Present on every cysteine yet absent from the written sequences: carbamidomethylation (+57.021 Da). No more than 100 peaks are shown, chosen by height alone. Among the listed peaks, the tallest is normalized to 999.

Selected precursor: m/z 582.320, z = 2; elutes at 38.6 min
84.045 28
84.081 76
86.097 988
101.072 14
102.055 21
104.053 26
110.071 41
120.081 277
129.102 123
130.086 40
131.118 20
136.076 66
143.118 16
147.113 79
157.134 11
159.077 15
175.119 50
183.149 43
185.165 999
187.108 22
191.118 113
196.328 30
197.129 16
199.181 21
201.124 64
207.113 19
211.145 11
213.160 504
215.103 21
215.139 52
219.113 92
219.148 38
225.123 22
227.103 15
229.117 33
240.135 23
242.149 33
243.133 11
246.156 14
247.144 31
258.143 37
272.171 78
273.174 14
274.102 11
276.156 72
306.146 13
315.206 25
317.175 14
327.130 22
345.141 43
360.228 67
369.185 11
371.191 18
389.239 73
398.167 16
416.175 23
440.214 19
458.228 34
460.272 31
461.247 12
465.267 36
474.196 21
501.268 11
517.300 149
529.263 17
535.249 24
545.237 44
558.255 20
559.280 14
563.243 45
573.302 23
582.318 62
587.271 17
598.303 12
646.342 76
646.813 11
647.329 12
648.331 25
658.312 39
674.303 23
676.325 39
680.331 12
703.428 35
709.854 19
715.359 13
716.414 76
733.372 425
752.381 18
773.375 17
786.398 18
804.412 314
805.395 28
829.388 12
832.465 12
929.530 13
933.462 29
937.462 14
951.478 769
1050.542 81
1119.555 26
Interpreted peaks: 147.113 -> y1 +K, 276.156 -> y2 +E, 389.239 -> y3 +I, 460.272 -> y4 +A, 517.300 -> y5 +G, 646.342 -> y6 +E, 733.372 -> y7 +S, 804.412 -> y8 +A, 951.478 -> y9 +F, 1050.542 -> y10 +V, 213.160 -> b2 +IV, 360.228 -> b3 +F, 129.102 -> y1-H2O, 130.086 -> y1-NH3, 258.143 -> y2-H2O, 715.359 -> y7-H2O, 786.398 -> y8-H2O, 933.462 -> y9-H2O, 185.165 -> a2, 582.318 -> p(2+), 159.077 -> int(AS), 191.118 -> int(FA-CO), 215.139 -> int(IE-CO), 219.113 -> int(FA), 219.148 -> int(VF-CO), 225.123 -> int(IE-H2O), 242.149 -> int(GAI), 243.133 -> int(IE), 247.144 -> int(VF), 274.102 -> int(SEG), 306.146 -> int(FAS), 345.141 -> int(ASEG), 371.191 -> int(EGAI), 84.045 -> immonium E-H2O, 84.081 -> immonium K-NH3, 86.097 -> immonium L/I, 102.055 -> immonium E, 120.081 -> immonium F
Putative peptide: IVFASEGAIEK
ID confidence: 0.99
Could also be: none in contention
Intensity explained: 79% | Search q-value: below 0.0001 | Protein's organism: Sordaria macrospora | Residues whose order the peaks leave open: none

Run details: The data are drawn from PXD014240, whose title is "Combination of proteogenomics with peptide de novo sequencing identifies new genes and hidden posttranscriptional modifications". Origin (species): Sordaria macrospora. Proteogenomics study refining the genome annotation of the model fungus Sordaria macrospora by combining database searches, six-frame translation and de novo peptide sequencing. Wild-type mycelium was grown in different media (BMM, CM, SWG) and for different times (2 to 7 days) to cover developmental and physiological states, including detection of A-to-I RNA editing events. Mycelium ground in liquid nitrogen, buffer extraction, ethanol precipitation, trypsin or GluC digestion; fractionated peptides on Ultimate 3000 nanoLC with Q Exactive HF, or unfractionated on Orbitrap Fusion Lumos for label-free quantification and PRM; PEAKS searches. The peptides result from digestion with trypsin.